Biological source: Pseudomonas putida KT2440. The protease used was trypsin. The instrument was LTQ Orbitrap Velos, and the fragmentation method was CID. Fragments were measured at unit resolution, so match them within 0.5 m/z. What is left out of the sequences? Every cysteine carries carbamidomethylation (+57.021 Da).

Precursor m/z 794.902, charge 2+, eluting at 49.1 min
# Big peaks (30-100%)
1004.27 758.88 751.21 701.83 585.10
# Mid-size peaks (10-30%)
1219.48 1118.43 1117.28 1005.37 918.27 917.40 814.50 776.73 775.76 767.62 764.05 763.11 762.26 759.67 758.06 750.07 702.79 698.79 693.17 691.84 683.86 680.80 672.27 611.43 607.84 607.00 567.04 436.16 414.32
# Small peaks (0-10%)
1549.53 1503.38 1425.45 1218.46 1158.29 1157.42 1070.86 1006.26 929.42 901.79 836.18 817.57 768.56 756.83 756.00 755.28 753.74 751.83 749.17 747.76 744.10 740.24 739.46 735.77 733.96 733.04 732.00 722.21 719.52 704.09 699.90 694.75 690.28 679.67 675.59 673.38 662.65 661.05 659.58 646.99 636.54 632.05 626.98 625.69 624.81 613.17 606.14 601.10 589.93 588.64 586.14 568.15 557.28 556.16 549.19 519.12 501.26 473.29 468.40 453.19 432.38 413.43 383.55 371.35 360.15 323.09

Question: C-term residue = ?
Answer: Lysine (K).

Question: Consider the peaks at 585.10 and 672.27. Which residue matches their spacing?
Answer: With a residue mass of 87.03, serine (S) matches the gap of 87.17.

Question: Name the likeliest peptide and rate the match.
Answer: ADPSTISEQDIATLK (confidence 0.99)

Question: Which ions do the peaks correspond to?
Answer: y(8) 917.40, y(9) +S 1004.27, y(10) +I 1117.28, y(11) +T 1218.46, y(13) 2+ +PS 701.83, b(6) 585.10, b(7) +S 672.27, b(9) +EQ 929.42, b(11) +DI 1157.42, b(6)-H2O 567.04, b(14)-NH3 1425.45, a(6) 557.28, b(6) isotope 586.14, b(7) isotope 673.38, y(9) isotope 1005.37, b(11) isotope 1158.29

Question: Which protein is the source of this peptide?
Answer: Catalase-peroxidase (katG, Q88GQ0), residues 461 to 475.

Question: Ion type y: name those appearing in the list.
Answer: y8, y9, y10, y11 and y13.

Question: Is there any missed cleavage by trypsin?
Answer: Zero missed sites.

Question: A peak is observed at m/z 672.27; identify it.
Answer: Ion b(7) is the peak at m/z 672.27: the first 7 residues (ADPSTIS), charge 1+.